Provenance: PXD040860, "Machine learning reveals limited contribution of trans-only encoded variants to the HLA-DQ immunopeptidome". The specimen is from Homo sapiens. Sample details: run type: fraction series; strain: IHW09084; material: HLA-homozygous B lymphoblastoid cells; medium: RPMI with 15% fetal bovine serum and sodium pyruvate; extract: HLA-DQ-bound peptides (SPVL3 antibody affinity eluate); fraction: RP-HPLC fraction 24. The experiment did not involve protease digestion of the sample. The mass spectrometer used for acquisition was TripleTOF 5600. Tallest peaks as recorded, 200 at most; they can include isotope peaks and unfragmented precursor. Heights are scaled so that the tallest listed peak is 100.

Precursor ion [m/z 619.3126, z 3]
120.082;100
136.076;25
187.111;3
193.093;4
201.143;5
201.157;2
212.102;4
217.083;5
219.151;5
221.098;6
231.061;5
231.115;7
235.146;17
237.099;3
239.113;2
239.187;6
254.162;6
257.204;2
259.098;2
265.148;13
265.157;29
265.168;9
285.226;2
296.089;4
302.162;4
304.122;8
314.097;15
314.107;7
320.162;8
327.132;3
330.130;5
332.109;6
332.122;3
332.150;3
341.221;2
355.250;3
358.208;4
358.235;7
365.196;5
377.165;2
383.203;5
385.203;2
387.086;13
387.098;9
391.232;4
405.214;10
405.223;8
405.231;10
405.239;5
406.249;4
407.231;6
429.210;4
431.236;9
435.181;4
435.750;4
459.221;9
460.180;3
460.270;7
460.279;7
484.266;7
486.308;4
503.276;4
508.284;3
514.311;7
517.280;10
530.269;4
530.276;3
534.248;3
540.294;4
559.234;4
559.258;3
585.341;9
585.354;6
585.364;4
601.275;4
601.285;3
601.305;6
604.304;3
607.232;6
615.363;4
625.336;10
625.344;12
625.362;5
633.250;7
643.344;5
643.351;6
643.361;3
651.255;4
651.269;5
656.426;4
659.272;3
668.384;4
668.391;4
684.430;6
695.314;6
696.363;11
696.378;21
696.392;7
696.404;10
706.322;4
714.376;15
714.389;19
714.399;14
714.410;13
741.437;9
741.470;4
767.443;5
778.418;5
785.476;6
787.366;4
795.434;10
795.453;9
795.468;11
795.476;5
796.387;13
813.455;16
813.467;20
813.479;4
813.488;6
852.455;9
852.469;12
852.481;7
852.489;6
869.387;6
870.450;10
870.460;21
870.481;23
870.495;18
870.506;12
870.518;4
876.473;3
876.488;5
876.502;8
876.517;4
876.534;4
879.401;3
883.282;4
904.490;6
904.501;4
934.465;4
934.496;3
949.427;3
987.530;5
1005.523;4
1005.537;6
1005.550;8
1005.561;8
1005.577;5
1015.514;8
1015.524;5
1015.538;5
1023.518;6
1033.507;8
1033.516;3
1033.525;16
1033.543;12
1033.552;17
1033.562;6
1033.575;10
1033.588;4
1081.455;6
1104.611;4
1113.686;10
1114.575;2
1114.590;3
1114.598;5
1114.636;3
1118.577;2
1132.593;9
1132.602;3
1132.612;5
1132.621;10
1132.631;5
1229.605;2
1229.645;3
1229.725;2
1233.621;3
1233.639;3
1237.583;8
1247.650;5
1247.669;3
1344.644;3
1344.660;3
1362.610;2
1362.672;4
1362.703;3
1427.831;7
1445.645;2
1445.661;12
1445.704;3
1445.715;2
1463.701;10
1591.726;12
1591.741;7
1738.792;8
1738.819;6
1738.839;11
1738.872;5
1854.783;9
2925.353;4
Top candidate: EPRFIAVGYVDDTQFV
Certainty: 99%
Modified residues: none
Molecular formula: C86H126N20O26
Mass error: +0.4 ppm
Matched intensity: 32%
Cleavages seen: 13 of 15
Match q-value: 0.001
Species: Homo sapiens
Neutral mass: 1854.916 Da
Residues the ladder does not order: E1-R3
Peak assignments:
120.082	immonium F
136.076	immonium Y
265.157	y2
314.097	internal DDT-18
320.162	internal VGY
330.130	internal VDD
332.109	internal DDT
365.196	b3-18
383.203	b3
407.231	b7^2
435.750	b8^2
514.311	internal PRFI
517.280	b9^2
530.269	b4
615.363	a5
625.344	b5-18
643.351	b5
696.378	b6-18
714.389	b6
795.453	b7-18
796.387	b14^2
813.467	b7
852.469	b8-18
870.481	b8
1005.550	a9
1015.524	b9-18
1033.543	b9
1104.611	a10
1114.598	b10-18
1132.612	b10
1229.645	b11-18
1247.650	b11
1344.660	b12-18
1362.672	b12
1445.704	b13-18
1463.701	b13
1591.741	b14
1738.839	b15